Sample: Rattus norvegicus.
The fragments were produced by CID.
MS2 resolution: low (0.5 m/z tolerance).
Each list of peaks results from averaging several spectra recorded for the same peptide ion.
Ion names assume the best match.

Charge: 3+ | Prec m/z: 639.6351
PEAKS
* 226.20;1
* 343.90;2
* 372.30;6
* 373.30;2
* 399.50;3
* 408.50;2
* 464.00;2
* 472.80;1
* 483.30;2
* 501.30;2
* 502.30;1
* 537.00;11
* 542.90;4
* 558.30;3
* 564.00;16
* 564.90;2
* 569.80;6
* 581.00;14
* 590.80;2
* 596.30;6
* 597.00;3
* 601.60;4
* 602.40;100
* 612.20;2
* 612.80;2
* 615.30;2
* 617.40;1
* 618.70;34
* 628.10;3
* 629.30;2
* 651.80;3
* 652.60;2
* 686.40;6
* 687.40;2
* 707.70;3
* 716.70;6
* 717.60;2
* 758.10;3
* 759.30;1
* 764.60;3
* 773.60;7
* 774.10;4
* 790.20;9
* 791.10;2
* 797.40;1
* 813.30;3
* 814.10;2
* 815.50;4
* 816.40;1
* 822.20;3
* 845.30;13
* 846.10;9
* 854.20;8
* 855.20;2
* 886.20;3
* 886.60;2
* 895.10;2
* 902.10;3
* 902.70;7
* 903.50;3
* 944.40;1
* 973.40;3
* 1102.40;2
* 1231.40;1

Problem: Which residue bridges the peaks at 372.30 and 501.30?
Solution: The gap amounts to 129.00; the matching residue is glutamate (E) at residue mass 129.04.

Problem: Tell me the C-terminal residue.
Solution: Lysine [K].

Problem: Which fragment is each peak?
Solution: 372.30 (y3); 501.30 (y4); 686.40 (y6); 815.50 (y7); 537.00 (y10(2+)); 601.60 (y11(2+)); 651.80 (y12(2+)); 790.20 (y14(2+)); 854.20 (y15(2+)); 602.40 (y16(3+)); 845.30 (b7); 973.40 (b9); 773.60 (b14(2+)); 822.20 (b15(2+)); 886.20 (b16(2+)); 483.30 (y4-18); 542.90 (b10-18(2+)); 564.00 (y15-18(3+) or y15-17(3+)); 373.30 (y3+i); 687.40 (y6+i); 816.40 (y7+i)

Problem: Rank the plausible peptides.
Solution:
1. LPQM[+15.9949]ETEGAEEGKEPQK: 0.99

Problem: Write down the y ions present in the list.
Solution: y3, y4, y6, y7, y10, y11, y12, y14, y15 and y16.

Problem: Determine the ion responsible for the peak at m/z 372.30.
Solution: The peak at m/z 372.30 is the ion y3, which here means the last 3 residues (PQK), charge 1+.